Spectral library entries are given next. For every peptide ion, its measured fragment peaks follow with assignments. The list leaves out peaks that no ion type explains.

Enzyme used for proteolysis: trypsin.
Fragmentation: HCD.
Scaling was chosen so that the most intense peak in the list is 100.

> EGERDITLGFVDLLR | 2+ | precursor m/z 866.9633
112.087 6 R-NH3 immonium
120.081 20 F immonium
143.118 6 int LG-CO
157.109 4 y1-H2O
158.093 8 y1-NH3
171.113 7 int LG
175.120 83 y1
271.177 13 y2-NH3
288.204 7 y2
384.261 6 y3-NH3
401.288 100 y3
419.192 4 int GFVD
472.216 12 b4
499.290 5 y4-NH3
516.320 7 y4
570.217 9 b5-NH3
587.244 20 b5
615.387 6 y5
666.828 6 b12++
700.328 6 b6
700.902 5 y12-NH3++
709.415 19 y12++
762.456 6 y6
784.346 4 b7-NH3
802.447 65 y14++
819.476 33 y7
857.963 97 p-H2O++
914.457 10 b8
932.561 19 y8
971.485 14 b9
1033.607 36 y9
1118.552 11 b10
1146.693 25 y10
1189.631 5 a11
1217.625 7 b11
1243.698 6 y11-H2O
1261.715 22 y11
1314.641 9 b12-H2O
1332.647 80 b12
1445.738 10 b13
1530.830 10 a14
1558.820 15 b14
Match probability: 99%